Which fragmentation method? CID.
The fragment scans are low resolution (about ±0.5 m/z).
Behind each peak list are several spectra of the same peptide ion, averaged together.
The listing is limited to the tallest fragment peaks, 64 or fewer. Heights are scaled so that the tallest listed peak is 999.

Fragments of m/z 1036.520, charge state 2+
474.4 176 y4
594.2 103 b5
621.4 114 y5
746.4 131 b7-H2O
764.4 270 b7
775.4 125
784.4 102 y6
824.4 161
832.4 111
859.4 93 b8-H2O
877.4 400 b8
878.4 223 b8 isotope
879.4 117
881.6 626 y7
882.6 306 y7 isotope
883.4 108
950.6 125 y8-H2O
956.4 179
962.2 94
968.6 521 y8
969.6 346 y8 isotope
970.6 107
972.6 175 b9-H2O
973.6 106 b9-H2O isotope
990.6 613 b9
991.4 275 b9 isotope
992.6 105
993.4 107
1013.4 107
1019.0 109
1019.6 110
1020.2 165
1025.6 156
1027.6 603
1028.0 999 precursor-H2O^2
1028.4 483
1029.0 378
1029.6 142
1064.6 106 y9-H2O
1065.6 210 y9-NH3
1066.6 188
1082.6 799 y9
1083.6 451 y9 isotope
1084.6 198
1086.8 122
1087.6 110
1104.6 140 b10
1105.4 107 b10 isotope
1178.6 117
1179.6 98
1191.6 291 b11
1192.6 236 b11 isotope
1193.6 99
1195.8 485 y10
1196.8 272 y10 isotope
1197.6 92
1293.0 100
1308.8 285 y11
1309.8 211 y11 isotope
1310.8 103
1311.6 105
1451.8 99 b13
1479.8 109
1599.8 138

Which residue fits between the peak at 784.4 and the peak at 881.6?
Gap: 97.2 | Match: proline (P) | Residue mass: 97.1

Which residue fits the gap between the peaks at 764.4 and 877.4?
For a gap of 113.0, the match is leucine or isoleucine (L/I), with residue mass 113.1.

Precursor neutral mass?
It comes to 2071.025 Da, via (m/z − 1.00728) × 2.

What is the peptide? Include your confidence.
DYEDAGLLLNSPYFSVLR
Certainty: 0.99

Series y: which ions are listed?
y4, y5, y6, y7, y8, y9, y10 and y11.

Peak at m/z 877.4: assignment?
The peak at m/z 877.4 comes from b8, that is, the first 8 residues (DYEDAGLL), charge 1+.

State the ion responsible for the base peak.
At m/z 1028.0 the ion is precursor-H2O^2, which denotes the whole peptide after loss of water.

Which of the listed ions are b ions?
b5, b7, b8, b9, b10, b11 and b13.